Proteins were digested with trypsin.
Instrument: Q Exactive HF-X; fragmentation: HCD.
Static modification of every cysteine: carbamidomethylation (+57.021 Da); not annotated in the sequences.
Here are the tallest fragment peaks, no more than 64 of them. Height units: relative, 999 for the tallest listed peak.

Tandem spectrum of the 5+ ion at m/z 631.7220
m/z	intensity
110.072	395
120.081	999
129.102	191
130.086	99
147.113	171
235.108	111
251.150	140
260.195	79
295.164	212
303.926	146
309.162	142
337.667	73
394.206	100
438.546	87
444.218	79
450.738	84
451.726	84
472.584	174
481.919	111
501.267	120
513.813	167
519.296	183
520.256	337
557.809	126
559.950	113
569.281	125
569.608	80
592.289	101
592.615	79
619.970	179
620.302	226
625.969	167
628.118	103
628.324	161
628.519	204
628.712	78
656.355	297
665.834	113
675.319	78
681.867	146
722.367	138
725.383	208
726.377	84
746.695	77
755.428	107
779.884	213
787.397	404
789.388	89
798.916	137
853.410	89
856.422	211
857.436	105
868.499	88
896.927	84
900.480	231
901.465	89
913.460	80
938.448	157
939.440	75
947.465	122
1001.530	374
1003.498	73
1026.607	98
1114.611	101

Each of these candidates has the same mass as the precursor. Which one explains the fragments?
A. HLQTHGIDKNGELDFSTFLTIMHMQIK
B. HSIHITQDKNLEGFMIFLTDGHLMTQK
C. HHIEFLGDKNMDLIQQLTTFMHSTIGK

A, i.e. HLQTHGIDKNGELDFSTFLTIMHMQIK. Counting the matched b and y ions gives 31 for A, 3 for B and 2 for C.

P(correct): 0.99
Peak assignments: 110.072 = immonium H | 120.081 = immonium F | 129.102 = y1-H2O | 130.086 = y1-NH3 | 147.113 = y1 | 235.108 = int FS | 251.150 = b2 | 260.195 = y2 | 309.162 = b5^2 | 337.667 = b6^2 | 394.206 = y6^2 | 444.218 = b12^3 | 450.738 = y7^2 | 451.726 = b8^2 | 481.919 = b13^3 | 501.267 = y8^2 | 519.296 = y4 | 520.256 = b14^3 | 557.809 = y9^2 | 569.281 = b15^3 | 628.118 = p-H2O^5 | 628.324 = p-NH3^5 | 656.355 = y5 | 665.834 = b12^2 | 681.867 = y11^2 | 722.367 = b13^2 | 725.383 = y12^2 | 779.884 = b14^2 | 787.397 = y6 | 798.916 = y13^2 | 853.410 = b15^2 | 856.422 = y14^2 | 896.927 = b16^2 | 900.480 = y7 | 938.448 = b17-H2O^2 | 947.465 = b17^2 | 1001.530 = y8 | 1003.498 = b26^3 | 1114.611 = y9